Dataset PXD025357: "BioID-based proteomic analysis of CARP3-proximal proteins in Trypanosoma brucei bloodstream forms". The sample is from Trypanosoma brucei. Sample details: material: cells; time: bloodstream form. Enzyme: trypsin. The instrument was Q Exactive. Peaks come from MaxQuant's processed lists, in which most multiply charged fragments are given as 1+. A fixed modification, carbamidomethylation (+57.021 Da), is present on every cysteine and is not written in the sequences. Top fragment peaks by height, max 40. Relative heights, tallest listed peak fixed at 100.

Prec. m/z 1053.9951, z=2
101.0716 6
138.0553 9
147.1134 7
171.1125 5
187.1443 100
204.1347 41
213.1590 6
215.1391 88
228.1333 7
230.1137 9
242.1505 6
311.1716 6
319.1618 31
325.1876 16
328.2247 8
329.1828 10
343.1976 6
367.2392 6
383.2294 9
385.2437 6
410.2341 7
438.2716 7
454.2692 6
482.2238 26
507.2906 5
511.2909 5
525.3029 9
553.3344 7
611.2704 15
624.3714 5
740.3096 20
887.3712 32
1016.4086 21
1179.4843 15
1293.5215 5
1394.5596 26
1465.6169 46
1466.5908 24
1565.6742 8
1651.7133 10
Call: TLLGASVATNYEFEEYDGK, 99%
Cleavages seen: 16 of 18
Taxon: Trypanosoma brucei
Neutral mass: 2105.976 Da
Order not shown by the fragments: T1-L2, S6-V7
Interpreted peaks: 187.1443 a2, 215.1391 b2, 1465.6169 y12, 204.1347 y2, 887.3712 y7, 319.1618 y3, 482.2238 y4, 1394.5596 y11, 1016.4086 y8, 740.3096 y6, 1179.4843 y9, 611.2704 y5, 1651.7133 y14, 329.1828 internal LGAS, 525.3029 b6-H2O, 328.2247 b3, 147.1134 y1, 438.2716 b5-H2O, 242.1505 internal LGA, 367.2392 b4-H2O, 385.2437 b4, 624.3714 b7-H2O, 171.1125 internal LG, 1293.5215 y10